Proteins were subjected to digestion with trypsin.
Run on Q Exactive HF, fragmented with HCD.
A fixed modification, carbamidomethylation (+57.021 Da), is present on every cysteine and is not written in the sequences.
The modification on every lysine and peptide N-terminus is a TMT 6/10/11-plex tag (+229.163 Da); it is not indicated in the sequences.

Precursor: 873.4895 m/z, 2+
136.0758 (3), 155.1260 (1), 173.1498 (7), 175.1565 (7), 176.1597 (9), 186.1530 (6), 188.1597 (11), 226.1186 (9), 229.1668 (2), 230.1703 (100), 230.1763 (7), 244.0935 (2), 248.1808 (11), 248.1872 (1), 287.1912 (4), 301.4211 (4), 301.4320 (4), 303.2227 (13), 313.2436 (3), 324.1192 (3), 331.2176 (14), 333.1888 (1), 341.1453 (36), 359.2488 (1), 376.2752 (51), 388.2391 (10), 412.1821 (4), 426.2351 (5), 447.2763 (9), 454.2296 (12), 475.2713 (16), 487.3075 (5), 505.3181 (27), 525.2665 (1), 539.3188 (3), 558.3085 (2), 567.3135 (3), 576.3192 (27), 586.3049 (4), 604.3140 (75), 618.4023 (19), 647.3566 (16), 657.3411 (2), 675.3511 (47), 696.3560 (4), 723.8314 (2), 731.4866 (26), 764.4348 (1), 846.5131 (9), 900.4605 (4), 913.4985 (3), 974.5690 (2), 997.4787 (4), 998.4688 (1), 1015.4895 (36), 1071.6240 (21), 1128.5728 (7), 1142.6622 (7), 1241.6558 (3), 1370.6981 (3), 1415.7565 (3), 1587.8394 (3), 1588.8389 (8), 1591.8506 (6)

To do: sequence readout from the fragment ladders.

In neutral form, the 2+ precursor at m/z 873.4895 has a mass of 1744.964 Da.

y ladder from the C-terminus, baseline water + proton = 19.018:
y1 376.2752: +357.2574 = K(+229.16)
y2 505.3181: +129.0429 = E
y3 618.4023: +113.0842 = L/I
y4 731.4866: +113.0843 = L/I
y5 846.5131: +115.0265 = D
y6 974.5690: +128.0559 = Q
y7 1071.6240: +97.0550 = P
y8 1142.6622: +71.0382 = A
y(n) 1415.7565: +273.0943 = tentatively S + W, order unknown
Mass difference, last y ion to MH+: 330.22 = T with the terminal +229.16

We read the b series from the N-terminus, starting from a proton (1.007):
b1 331.2176: +330.2103 = T with the terminal +229.16
b2 388.2391: +57.0215 = G
b3 475.2713: +87.0322 = S
b4 604.3140: +129.0427 = E
b5 675.3511: +71.0371 = A
b7 900.4605: +225.1094 = tentatively P + Q, order unknown
b8 1015.4895: +115.0290 = D
b9 1128.5728: +113.0833 = L/I
b10 1241.6558: +113.0830 = L/I
b11 1370.6981: +129.0423 = E
Subtracting water and the last b ion from MH+: 357.26 = K(+229.16)

Match = TGSEAPQDLLEK, mass (calc.) = 1744.961 Da. Note that the steps do not separate L from I.

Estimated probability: 99%
Peak identities: int(PQ) 226.1186, whole tag 230.1703, int(QD) 244.0935, a_1 303.2227, b_1 331.2176, int(PQD) 341.1453, y_1-NH3 359.2488, y_1 376.2752, b_2 388.2391, int(APQD) 412.1821, a_3 447.2763, int(PQDL) 454.2296, b_3 475.2713, y_2-H2O 487.3075, y_2 505.3181, int(PQDLL) 567.3135, a_4 576.3192, b_4-H2O 586.3049, b_4 604.3140, y_3 618.4023, a_5 647.3566, b_5-H2O 657.3411, b_5 675.3511, int(PQDLLE) 696.3560, y_4 731.4866, y_5 846.5131, b_7 900.4605, y_6 974.5690, b_8-H2O 997.4787, b_8-NH3 998.4688, b_8 1015.4895, y_7 1071.6240, b_9 1128.5728, y_8 1142.6622, b_10 1241.6558, b_11 1370.6981, y_11 1415.7565